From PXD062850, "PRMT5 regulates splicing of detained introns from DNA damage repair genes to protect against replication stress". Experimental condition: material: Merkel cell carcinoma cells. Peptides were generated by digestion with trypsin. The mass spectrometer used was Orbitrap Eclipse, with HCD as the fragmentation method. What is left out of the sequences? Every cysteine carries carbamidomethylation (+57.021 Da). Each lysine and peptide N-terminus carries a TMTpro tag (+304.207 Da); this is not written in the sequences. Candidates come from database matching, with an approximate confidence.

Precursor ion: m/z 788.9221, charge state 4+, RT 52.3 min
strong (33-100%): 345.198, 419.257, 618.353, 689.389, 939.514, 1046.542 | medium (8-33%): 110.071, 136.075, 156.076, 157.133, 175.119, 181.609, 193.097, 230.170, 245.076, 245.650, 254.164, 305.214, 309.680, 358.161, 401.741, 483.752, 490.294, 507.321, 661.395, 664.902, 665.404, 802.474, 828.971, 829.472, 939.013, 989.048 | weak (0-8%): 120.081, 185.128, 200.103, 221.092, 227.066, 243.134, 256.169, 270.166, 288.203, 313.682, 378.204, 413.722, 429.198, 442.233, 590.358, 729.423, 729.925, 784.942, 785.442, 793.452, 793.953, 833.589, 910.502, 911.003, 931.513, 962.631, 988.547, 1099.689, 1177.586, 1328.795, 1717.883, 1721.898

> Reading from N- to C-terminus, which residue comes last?
Residue: arginine (R).

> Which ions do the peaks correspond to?
b4 689.389
b3 618.353
y13^2 iso1 939.514
b1 419.257
b7 1046.542
b2 490.294
y13^2 939.013
immonium Y 136.075
b5 802.474
int. IED 358.161
y14^2 iso1 989.048
y11^2 iso1 829.472
y1 175.119
whole tag 305.214
y11^2 828.971
a4 661.395
int. ED 245.076
int. AI-CO 157.133
int. GY-CO 193.097
y8^2 iso1 665.404
immonium H 110.071
y8^2 664.902
y14^2 988.547
y10^2 iso1 793.953
y6 1099.689
y12^2 iso1 911.003
b5-NH3 785.442
y8 1328.795
y9^2 iso1 729.925
a3 590.358
y4 833.589
int. AQ 200.103
int. AI 185.128
b6 931.513
y12^2 910.502
int. AIED 429.198
y5 962.631
int. IE 243.134
y9^2 729.423
int. GY 221.092
b8 1177.586
y2 288.203
int. ED-H2O 227.066
y10^2 793.452
y10-NH3^2 784.942

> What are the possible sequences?
  NAQAIEDMVGYAQETQHEKILR, confident

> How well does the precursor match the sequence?
The m/z should be 788.9218 in theory, so the error is +0.4 ppm.

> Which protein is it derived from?
26S proteasome non-ATPase regulatory subunit 1 (PSMD1, Q99460), residues 525 to 546.